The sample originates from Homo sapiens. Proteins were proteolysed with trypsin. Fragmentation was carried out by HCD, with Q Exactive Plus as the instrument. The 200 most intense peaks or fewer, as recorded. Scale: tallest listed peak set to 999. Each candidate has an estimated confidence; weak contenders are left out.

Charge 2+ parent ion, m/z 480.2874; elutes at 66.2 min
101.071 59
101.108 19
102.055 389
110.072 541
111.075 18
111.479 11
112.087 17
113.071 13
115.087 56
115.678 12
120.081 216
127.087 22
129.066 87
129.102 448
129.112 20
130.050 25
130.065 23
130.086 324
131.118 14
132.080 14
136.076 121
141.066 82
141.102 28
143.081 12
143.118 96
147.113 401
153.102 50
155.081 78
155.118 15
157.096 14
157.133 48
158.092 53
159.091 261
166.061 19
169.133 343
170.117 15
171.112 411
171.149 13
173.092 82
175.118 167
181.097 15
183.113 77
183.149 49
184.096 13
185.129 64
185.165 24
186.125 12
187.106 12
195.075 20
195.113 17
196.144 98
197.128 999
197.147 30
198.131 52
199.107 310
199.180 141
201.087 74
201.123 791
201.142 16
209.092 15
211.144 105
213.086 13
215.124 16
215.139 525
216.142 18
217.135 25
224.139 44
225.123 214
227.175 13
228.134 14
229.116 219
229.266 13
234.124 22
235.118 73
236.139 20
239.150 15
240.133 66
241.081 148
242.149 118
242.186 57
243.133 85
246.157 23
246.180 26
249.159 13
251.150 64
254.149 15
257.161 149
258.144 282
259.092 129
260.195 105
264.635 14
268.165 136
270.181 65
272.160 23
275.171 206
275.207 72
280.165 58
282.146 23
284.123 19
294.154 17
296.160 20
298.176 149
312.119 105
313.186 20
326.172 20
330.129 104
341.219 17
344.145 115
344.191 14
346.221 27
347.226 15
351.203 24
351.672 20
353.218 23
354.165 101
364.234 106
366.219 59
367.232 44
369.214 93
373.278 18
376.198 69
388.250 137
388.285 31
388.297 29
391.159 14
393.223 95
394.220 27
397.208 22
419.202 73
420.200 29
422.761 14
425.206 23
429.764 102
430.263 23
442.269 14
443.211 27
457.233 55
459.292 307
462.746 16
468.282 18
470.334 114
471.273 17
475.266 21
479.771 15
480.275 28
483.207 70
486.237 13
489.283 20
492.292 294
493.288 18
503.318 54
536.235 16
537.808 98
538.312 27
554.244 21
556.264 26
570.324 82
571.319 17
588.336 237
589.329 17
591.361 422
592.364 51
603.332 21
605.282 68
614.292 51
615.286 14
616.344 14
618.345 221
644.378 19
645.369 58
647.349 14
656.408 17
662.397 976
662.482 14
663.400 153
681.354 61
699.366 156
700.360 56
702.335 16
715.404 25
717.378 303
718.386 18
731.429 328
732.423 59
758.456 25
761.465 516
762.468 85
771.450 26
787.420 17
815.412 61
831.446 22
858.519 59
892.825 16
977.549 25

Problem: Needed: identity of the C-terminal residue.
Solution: Arginine [R].

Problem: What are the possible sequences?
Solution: TPVAVVFAR
Posterior probability: 99%

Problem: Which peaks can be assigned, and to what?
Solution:
112.087	immonium R-NH3
120.081	immonium F
129.112	immonium R
158.092	y1-NH3
171.112	a2
175.118	y1
181.097	b2-H2O
199.107	b2
246.157	y2
268.165	int. PVA
270.181	a3
280.165	b3-H2O
298.176	b3
341.219	a4
351.203	b4-H2O
367.232	int. PVAV
369.214	b4
376.198	y3-NH3
393.223	y3
429.764	y8++
430.263	y8++ M+1
468.282	b5
475.266	y4-NH3
492.292	y4
591.361	y5
592.364	y5 M+1
645.369	y6-NH3
662.397	y6
663.400	y6 M+1
761.465	y7
762.468	y7 M+1
858.519	y8
Probably co-isolated: LLHPPSHWPLIK, charge 3, m/z 479.95; its peaks: y1 147.113, b2 227.175, y2 260.195, b3 364.234, y3 373.278, y4 470.334, y5 656.408, y8 977.549